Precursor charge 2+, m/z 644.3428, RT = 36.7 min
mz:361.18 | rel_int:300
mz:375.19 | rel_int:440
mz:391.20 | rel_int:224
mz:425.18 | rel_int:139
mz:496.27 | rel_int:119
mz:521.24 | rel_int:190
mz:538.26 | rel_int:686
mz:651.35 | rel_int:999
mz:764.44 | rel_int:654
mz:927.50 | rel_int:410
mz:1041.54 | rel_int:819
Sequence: VFNYILYGNGK
How sure: 99%
Mods: none
Monoisotopic mass: 1286.6659 Da
Precursor mass error: +4.0 ppm
Share of listed intensity explained: 83%
Cleavages seen: 5 of 10
Protein's organism: Arabidopsis thaliana
Measured neutral mass: 1286.671 Da
Residues the ladder does not order: V1-F2, Y7-K11
Assigned peaks:
651.35 → y6
1041.54 → y9
538.26 → y5
764.44 → y7
927.50 → y8
391.20 → internal NYI
521.24 → y5-17
425.18 → internal FNY

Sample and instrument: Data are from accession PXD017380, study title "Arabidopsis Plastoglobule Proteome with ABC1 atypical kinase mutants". The sample was prepared from Arabidopsis thaliana. Sample conditions: strain: Col-0; time: 2.5 weeks growth; medium: soil, 16 hour photoperiod. Cleaved with trypsin. Mass spectrometer: Q Exactive.